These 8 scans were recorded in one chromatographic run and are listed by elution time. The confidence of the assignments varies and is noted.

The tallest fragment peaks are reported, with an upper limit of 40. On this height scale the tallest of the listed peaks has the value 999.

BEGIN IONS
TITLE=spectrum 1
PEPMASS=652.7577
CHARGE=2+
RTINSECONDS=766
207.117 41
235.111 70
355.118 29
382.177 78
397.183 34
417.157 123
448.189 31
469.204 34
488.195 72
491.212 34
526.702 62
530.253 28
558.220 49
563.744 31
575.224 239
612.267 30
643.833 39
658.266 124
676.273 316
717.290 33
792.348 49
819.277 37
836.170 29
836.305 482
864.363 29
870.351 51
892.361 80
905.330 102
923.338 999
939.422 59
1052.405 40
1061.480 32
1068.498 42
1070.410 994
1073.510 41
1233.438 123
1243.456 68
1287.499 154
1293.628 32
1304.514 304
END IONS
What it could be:
* AYFSC(cam)TSAHTC(cam) (confidence 0.99)
Mass error: +3.6 ppm
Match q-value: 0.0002
Precursor neutral mass: 1303.501 Da
Labelled peaks: y8 923.338, y9 1070.410, y7 836.305, y6 676.273, parent 1304.514, y5 575.224, y6-H2O 658.266, y3 417.157, y8-H2O 905.330, b3 382.177, y4 488.195, b2 235.111, y9-H2O^2 526.702, b8-H2O 870.351, y9-H2O 1052.405, b4 469.204, int TSAH 397.183, b10^2 563.744

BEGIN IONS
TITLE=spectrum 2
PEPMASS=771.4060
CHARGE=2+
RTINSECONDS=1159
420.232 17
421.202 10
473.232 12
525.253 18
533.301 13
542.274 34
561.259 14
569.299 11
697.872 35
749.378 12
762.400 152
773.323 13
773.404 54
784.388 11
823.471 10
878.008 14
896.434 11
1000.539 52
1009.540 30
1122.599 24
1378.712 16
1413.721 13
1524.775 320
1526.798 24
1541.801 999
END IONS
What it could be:
* QLYHPEQIISGKE (confidence 0.98)
Mass error: +5.8 ppm
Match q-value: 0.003
Precursor neutral mass: 1540.797 Da
Labelled peaks: parent 1541.801, parent-H2O^2 762.400, y9 1000.539, b12^2 697.872, b4 542.274, b9 1122.599, b4-NH3 525.253, y12 1413.721, y5 533.301, b7 896.434, y10^2 569.299

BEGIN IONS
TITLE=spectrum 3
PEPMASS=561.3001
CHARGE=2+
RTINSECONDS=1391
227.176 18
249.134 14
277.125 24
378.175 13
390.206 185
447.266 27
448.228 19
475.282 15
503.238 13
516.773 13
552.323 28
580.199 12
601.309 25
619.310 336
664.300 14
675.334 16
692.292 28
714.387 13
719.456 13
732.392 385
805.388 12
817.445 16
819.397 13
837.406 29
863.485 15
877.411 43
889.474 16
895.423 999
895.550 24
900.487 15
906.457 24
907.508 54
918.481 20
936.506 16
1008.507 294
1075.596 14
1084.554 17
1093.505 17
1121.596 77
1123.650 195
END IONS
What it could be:
* LLM(diox)IGDSGVGK (confidence 0.90)
Mass error: +5.2 ppm
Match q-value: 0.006
Precursor neutral mass: 1120.586 Da
Labelled peaks: y9 895.423, y8 732.392, y7 619.310, y10 1008.507, b3 390.206, parent 1121.596, y9-H2O 877.411, int LM(diox) 277.125, b2 227.176, b6 675.334, b8 819.397, y8-H2O 714.387

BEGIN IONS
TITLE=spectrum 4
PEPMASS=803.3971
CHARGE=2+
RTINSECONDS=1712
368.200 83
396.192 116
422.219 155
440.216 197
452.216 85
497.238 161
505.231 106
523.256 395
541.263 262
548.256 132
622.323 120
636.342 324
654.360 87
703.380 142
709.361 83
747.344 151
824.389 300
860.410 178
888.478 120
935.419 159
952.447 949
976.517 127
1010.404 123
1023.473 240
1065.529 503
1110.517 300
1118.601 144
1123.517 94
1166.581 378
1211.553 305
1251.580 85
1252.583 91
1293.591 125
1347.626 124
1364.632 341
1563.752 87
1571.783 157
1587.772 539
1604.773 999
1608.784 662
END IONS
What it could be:
* AN(-nh3)GTLTIQDSGIGM(ox)TK (confidence 0.35)
Precursor neutral mass: 1604.780 Da
Labelled peaks: y9 952.447, y10 1065.529, b6-H2O 523.256, y11 1166.581, b7-H2O 636.342, y8 824.389, b6 541.263, b11-H2O 1023.473, b5 440.216, y9-NH3 935.419, y6 622.323, y4 452.216, y7 709.361

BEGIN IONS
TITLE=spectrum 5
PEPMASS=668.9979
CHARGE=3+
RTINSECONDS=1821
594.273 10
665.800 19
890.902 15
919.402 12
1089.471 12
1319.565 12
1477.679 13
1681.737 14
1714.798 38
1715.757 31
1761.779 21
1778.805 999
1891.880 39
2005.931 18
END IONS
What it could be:
* IIPGFM(ox)IQGGDFTQHN(deam)GR (confidence 0.55)
* IIPGFM(ox)IQGGDFTQ(deam)HNGR (confidence 0.15)
* IIP(ox)GFMIQGGDFTQHN(deam)GR (confidence 0.10)
These differ only in where the modification sits.
Precursor neutral mass: 2003.972 Da
Labelled peaks, assuming the first: y16 1778.805, y17 1891.880, y16-CH4SO 1714.798, y16-NH3 1761.779, y15 1681.737, y10 1089.471

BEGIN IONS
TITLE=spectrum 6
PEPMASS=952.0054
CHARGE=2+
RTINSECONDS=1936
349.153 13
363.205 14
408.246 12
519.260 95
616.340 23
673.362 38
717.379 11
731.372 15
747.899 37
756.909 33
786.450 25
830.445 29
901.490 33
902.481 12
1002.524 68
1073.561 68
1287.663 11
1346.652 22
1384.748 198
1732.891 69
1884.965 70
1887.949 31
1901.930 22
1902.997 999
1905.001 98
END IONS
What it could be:
* AVGYQPTLATDLGALQER (confidence 0.99)
Mass error: +6.1 ppm
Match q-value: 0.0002
Precursor neutral mass: 1901.996 Da
Labelled peaks: parent 1902.997, y13 1384.748, b5 519.260, y16 1732.891, b10 1002.524, y10 1073.561, y6 673.362, y14-H2O^2 747.899, y14^2 756.909, b9 901.490, b8 830.445, y7 786.450, y5 616.340, int GYQ 349.153, b13 1287.663

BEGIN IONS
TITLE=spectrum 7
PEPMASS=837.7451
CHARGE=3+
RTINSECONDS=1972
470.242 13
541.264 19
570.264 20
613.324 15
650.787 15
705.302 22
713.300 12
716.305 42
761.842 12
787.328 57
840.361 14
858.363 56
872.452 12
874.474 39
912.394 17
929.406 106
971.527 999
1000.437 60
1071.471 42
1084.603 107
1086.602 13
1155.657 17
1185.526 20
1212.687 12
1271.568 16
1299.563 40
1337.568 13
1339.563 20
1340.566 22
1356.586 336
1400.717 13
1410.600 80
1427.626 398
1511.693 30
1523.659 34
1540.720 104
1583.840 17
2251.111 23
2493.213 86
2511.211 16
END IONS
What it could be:
* PYPNDEAAAAANNGAIPPDLSLMAK (confidence 0.99)
Mass error: +0.9 ppm
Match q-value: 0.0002
Precursor neutral mass: 2510.213 Da
Labelled peaks: y9 971.527, b15 1427.626, b14 1356.586, y10 1084.603, b9 929.406, b16 1540.720, b15-NH3 1410.600, b10 1000.437, b7 787.328, b8 858.363, b11 1071.471, b13 1299.563, y8 874.474, b16-NH3 1523.659, y23 2251.111, b14-NH3 M+1 1340.566, b12 1185.526, b14-NH3 1339.563, y11 1155.657, a13 1271.568, b8-H2O 840.361, y12 1212.687

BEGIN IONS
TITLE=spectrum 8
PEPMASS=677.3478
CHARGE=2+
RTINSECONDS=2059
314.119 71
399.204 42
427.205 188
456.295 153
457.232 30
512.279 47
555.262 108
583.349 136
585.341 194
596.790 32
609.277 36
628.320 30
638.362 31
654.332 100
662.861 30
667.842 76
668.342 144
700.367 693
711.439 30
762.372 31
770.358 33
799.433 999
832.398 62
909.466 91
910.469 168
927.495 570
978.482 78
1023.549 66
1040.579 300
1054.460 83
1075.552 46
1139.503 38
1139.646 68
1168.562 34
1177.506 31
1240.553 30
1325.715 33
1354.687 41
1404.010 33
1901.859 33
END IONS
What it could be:
* C(pyrocam)AVIQVDEPALR (confidence 0.75)
Precursor neutral mass: 1352.681 Da
Labelled peaks: y7 799.433, y6 700.367, y8 927.495, y9 1040.579, y5 585.341, b4 427.205, y8-NH3 910.469, y4 456.295, parent-H2O^2 668.342, b5 555.262, b6 654.332, b3 314.119, y10 1139.646, y9-NH3 1023.549, y9-NH3^2 512.279

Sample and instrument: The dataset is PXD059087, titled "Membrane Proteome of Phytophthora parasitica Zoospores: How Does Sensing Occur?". Organism of origin: Phytophthora nicotianae. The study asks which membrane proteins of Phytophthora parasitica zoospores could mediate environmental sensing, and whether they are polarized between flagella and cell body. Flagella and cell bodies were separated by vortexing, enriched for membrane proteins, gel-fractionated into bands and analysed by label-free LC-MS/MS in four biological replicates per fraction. Flagella and cell bodies separated, membrane proteins enriched (Mem-PER kit), SDS-PAGE gel bands trypsin-digested, C18 desalted; nanoElute C18 Aurora column, timsTOF Pro, positive DDA-PASEF, PEAKS label-free quantification. The sample: material: zoospore flagella membrane fraction; time: zoospore stage; medium: V8 liquid medium, then 2% water agar for 7 days, zoospores released in water; extract: membrane-enriched (Mem-PER), SDS-PAGE gel band in-gel tryptic digest. Peptides were generated by digestion with trypsin. The measurements were made on timsTOF Pro.